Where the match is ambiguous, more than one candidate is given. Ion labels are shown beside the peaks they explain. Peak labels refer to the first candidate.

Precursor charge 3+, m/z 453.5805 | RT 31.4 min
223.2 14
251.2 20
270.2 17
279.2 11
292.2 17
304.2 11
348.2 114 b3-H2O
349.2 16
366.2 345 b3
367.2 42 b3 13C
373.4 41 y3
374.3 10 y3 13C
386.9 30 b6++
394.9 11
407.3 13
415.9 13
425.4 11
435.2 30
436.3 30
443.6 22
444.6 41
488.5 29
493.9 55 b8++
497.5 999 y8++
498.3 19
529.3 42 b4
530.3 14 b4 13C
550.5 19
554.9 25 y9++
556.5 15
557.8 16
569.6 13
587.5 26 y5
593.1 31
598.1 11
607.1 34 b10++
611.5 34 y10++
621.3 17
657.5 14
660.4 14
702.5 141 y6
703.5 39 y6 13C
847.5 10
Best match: HIDYKDVDLLK
Estimated probability: 99%
Formula: C62H99N15O19 | Theoretical neutral mass: 1357.7242 Da | Protein match: Small ribosomal subunit protein bS18 (rpsR, P21475) | Taxon: Bacillus subtilis | Measured neutral mass: 1357.720 Da | Termini: one end was not made by the enzyme | Order not shown by the fragments: V7-D8

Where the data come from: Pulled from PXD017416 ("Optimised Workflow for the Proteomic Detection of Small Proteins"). The sample was taken from Bacillus subtilis subsp. subtilis str. 168. Sample conditions: strain: 168 trp+; material: cells (intracellular proteins); extract: Arg-C digest; method: LTQ Orbitrap Elite, CID. Fragmentation: CID. The fragment scans are low resolution (about ±0.5 m/z).